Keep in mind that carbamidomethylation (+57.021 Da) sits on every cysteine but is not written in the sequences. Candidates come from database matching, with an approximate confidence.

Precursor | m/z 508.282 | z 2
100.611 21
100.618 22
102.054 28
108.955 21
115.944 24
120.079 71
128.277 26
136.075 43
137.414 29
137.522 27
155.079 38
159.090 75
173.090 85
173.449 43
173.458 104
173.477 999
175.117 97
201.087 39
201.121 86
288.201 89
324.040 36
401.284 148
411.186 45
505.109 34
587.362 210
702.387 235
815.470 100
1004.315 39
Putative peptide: EALDWLIR [0.99]
Elemental formula: C47H74N12O13
Theoretical neutral mass: 1014.5498 Da
Share of listed intensity explained: 41%
Observed mass: 1014.549 Da
Stretches of unproven order: E1-A2
Peaks accounted for: a1 102.054, imm W 159.090, a2 173.090, y1 175.117, b2 201.087, y2 288.201, y3 401.284, b4-H2O 411.186, y4 587.362, y5 702.387, y6 815.470

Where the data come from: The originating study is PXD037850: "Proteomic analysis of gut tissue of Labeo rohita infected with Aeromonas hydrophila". The sample was sourced from Labeo rohita. The sample: material: intestine tissue; treatment: vehicle (PBS injection); time: 48 hours post infection. enzyme=trypsin. Data were collected with HCD fragmentation on Orbitrap Fusion.